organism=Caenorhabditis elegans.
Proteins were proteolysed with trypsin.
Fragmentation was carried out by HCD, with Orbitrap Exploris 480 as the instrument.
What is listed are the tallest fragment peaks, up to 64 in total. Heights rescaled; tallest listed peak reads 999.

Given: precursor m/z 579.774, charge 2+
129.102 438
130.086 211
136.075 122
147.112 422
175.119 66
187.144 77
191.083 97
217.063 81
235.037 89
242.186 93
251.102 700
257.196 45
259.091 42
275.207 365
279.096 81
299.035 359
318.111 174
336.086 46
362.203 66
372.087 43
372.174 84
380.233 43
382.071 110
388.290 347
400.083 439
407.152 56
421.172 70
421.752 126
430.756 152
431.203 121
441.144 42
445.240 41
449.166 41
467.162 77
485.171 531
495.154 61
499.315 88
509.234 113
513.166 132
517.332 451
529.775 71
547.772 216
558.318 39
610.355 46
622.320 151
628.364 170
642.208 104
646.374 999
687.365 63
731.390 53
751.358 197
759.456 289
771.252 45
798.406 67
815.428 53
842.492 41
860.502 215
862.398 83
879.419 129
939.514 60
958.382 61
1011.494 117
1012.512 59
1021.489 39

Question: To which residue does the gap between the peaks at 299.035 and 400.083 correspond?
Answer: Observed 101.048, residue mass 101.048, matched to threonine (T).

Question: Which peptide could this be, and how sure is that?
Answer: M(ox)C(triox)TIEELKK (probable)

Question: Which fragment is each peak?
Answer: 147.11 y1, 275.21 y2, 388.29 y3, 517.33 y4, 646.37 y5, 759.46 y6, 380.23 y6^2, 860.50 y7, 430.76 y7^2, 1011.49 y8, 299.04 b2, 400.08 b3, 513.17 b4, 642.21 b5, 771.25 b6, 129.10 y1-H2O, 130.09 y1-NH3, 257.20 y2-H2O, 628.36 y5-H2O, 842.49 y7-H2O, 421.75 y7-H2O^2, 235.04 b2-CH4SO, 336.09 b3-CH4SO, 382.07 b3-H2O, 449.17 b4-CH4SO, 495.15 b4-H2O, 372.09 a3, 485.17 a4, 547.77 prec-CH4SO^2, 242.19 internal LK, 259.09 internal EE, 372.17 internal IEE